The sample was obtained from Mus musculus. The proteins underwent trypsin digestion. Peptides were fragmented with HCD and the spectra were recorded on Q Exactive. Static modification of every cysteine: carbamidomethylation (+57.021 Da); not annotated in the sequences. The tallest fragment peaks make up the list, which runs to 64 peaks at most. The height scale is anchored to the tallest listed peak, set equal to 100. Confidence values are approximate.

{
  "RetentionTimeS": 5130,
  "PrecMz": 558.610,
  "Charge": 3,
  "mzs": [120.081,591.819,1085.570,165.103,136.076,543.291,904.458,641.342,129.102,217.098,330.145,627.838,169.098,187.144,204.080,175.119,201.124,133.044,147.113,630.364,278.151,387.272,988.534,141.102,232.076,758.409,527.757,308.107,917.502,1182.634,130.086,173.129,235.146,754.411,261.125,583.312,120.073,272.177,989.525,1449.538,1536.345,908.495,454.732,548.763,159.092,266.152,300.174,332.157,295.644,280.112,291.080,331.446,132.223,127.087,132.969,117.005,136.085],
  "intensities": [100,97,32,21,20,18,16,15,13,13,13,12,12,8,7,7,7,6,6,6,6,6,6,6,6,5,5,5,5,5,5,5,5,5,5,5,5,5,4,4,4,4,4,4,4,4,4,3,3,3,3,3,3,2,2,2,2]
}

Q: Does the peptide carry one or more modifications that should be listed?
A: Yes (acetylation on the N-terminus).

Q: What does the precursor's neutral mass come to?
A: That works out to 1672.808 Da: (m/z − 1.00728) × 3.

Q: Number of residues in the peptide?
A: Residues: 14.

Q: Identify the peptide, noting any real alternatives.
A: [Acetyl]-AFCAPPAYLTHQQK, confident

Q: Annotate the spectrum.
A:
- 120.081: immonium F
- 129.102: y1-H2O
- 130.086: y1-NH3
- 133.044: immonium C(cam)
- 136.076: immonium Y
- 141.102: int. AP-CO
- 147.113: y1
- 169.098: int. AP
- 204.080: int. CA-CO
- 232.076: int. CA
- 261.125: b2
- 266.152: int. APP
- 280.112: int. FC-CO
- 308.107: int. FC
- 543.291: y9(2+)
- 583.312: y10-NH3(2+)
- 591.819: y10(2+)
- 641.342: y5
- 754.411: y6
- 917.502: y7
- 988.534: y8
- 1085.570: y9
- 1182.634: y10

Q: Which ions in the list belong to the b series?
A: b2.

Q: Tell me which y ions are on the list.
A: y1, y5, y6, y7, y8, y9 and y10.

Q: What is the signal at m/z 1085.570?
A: Ion y9 is the peak at m/z 1085.570: the last 9 residues (PAYLTHQQK), charge 1+.

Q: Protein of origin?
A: NADH dehydrogenase [ubiquinone] 1 beta subcomplex subunit 9 (Ndufb9, Q9CQJ8), residues 2 to 15.